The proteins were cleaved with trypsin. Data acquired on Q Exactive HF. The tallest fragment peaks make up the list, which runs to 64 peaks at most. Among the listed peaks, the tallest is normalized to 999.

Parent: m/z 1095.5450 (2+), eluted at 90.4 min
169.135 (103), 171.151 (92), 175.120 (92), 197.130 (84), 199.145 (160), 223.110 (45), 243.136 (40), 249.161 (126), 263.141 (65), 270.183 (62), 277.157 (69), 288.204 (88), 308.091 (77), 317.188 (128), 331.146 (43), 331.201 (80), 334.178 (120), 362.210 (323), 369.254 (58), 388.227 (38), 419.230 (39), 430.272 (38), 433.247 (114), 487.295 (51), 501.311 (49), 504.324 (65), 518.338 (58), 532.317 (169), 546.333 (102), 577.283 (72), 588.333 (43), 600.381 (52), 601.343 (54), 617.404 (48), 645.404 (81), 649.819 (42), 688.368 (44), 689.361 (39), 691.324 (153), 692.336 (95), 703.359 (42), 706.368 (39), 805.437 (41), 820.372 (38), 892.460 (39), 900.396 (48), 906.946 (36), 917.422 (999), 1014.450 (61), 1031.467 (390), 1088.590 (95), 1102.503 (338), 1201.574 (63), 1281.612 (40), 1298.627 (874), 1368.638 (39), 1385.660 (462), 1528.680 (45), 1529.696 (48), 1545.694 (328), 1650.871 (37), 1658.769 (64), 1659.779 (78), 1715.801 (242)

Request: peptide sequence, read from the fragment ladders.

The precursor sits at m/z 1095.5450 with charge 2+, so the neutral mass is 2189.075 Da.

y series, read from the C-terminus, starting from water plus a proton (19.018):
y1 175.120: +156.102 = R
y2 288.204: +113.084 = L/I
y4 577.283: +289.079 = a gap that may be C(+57.02) + E (this step gives no order)
y5 691.324: +114.041 = N
y6 820.372: +129.048 = E
y7 917.422: +97.050 = P
y8 1031.467: +114.045 = N
y9 1102.503: +71.036 = A
y10 1201.574: +99.071 = V
y11 1298.627: +97.053 = P
y12 1385.660: +87.033 = S
y13 1545.694: +160.034 = C(+57.02)
y14 1658.769: +113.075 = L/I
y15 1715.801: +57.032 = G
Mass difference, last y ion to MH+: 474.28 = a gap of unknown composition

In the b series, reading runs from the N-terminus and begins at a proton (1.007):
b2 199.145: +198.138 = a mass that would fit V + V
b3 362.210: +163.065 = Y
b5 532.317: +170.107 = a gap that may be A + V, or G + L/I (this step gives no order)
b6 645.404: +113.087 = L/I
b7 805.437: +160.033 = C(+57.02)
b8 892.460: +87.023 = S
b10 1088.590: +196.130 = a gap that may be P + V (this step gives no order)

b 362.210 plus y 1715.801 differs from the neutral mass plus two protons by 113.08 = L/I

What the steps support is [gap 198.138]YLGLC[Carbamidomethyl]SPVANPEN[gap 289.079]LR; they leave the rest open. I and L are not distinguished.

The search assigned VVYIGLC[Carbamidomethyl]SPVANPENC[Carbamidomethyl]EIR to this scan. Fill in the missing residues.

VV weighs 198.137, for the gap of 198.138.
C[Carbamidomethyl]E weighs 289.073, for the gap of 289.079.
Total: 2189.061 Da calculated, 2189.075 Da from the precursor.

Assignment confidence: 99%
Marked peaks: y1 (175.120), y2 (288.204), y4 (577.283), y5 (691.324), y6 (820.372), y7 (917.422), y8 (1031.467), y9 (1102.503), y10 (1201.574), y11 (1298.627), y11^2 (649.819), y12 (1385.660), y13 (1545.694), y14 (1658.769), y15 (1715.801), b2 (199.145), b3 (362.210), b5 (532.317), b6 (645.404), b7 (805.437), b8 (892.460), b10 (1088.590), y7-17 (900.396), y8-17 (1014.450), y11-17 (1281.612), y12-17 (1368.638), a2 (171.151), a5 (504.324), a6 (617.404), internal PV-28 (169.135), internal PV (197.130), internal EI (243.136), internal YI-28 (249.161), internal VY (263.141), internal YI (277.157), internal GLC[Carbamidomethyl] (331.146), internal YIG (334.178), internal VYIG (433.247), y14+i (1659.779)